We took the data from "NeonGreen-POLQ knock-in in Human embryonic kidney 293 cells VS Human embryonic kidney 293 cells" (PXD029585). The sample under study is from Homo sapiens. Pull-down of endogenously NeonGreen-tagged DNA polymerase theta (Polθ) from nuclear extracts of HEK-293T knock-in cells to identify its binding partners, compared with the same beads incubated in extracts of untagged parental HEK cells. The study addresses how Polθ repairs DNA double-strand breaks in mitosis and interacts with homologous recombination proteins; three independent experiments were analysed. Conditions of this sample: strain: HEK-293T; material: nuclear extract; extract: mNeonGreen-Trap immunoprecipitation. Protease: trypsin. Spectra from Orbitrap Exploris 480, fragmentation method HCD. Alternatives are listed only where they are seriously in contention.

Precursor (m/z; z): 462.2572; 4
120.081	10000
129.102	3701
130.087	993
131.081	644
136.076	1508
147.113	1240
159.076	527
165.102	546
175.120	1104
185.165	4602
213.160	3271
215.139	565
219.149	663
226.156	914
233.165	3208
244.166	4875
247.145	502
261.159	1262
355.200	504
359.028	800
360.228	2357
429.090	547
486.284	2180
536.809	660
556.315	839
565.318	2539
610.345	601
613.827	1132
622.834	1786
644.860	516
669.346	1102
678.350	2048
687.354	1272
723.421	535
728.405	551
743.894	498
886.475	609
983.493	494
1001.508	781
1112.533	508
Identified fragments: y1 at 147.113 | y2 at 244.166 | y8++ at 486.284 | y9++ at 536.809 | y10++ at 565.318 | y11++ at 622.834 | y12++ at 687.354 | y13++ at 743.894 | b2 at 213.160 | b3 at 360.228 | y1-H2O at 129.102 | y1-NH3 at 130.087 | y2-H2O at 226.156 | y3-H2O at 355.200 | y10-H2O++ at 556.315 | y11-H2O++ at 613.827 | y12-H2O++ at 678.350 | b13-H2O++ at 728.405 | a2 at 185.165 | GT-CO internal at 131.081 | GT internal at 159.076 | VF-CO internal at 219.149 | FL-CO internal at 233.165 | VF internal at 247.145 | FL internal at 261.159 | immonium F at 120.081
Assignment: LVFLEDGTSQVRKEPK
Confidence: 99%
Competing matches: none found
Modifications: none | Chemical formula: C82H136N22O26 | Matched intensity: 84% | Bonds covered: 9 of 15 | Source protein: MAP7 domain-containing protein 3 (MAP7D3, Q8IWC1) | Residues: 788-803 | Measured neutral mass: 1845.000 Da | Order not fixed by the main ion series: L1-V2, S9-E14